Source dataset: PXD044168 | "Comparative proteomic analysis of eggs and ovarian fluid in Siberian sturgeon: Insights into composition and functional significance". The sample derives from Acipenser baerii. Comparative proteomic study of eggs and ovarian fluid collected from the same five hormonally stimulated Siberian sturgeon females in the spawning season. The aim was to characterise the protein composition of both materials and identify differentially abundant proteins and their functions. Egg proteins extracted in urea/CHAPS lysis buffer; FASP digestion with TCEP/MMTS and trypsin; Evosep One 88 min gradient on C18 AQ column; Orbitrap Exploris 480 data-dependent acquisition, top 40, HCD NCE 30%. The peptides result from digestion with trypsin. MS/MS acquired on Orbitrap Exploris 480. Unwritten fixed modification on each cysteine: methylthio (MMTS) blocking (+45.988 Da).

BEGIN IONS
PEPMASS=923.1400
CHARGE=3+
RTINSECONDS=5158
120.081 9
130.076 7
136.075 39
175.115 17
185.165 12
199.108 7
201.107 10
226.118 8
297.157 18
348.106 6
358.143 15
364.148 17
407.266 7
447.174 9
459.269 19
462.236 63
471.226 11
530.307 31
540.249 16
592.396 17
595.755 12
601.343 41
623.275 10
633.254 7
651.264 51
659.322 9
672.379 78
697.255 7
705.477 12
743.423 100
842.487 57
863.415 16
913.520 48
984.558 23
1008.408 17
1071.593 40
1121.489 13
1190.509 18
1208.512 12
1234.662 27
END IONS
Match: IVPTCVGFPMEISLYSAAVAAAAANVR [99%]
Elemental formula: C123H199N31O35S3
Theoretical neutral mass: 2766.3907 Da
Mass error: +2.7 ppm
Cleavages seen: 13 of 26
From protein: Vitellogenin (EOD39_12989, A0A662YPP2)
Location: 788-814
Precursor neutral mass: 2766.398 Da
Cleavage: one end was not made by the enzyme
Order not shown by the fragments: I1-V6, G7-F8, P9-L14, A24-V26
Peak identities:
ion	m/z
Imm-F	120.081
Imm-Y	136.075
y1	175.115
a2	185.165
int. PT	199.108
int. PTC	348.106
int. PME	358.143
int. VPTC	447.174
y4	459.269
int. PMEI	471.226
y5	530.307
y6	601.343
int. PTCVGF	651.264
b6	659.322
y7	672.379
y8	743.423
y9	842.487
b8	863.415
y10	913.520
y11	984.558
y12	1071.593
y13	1234.662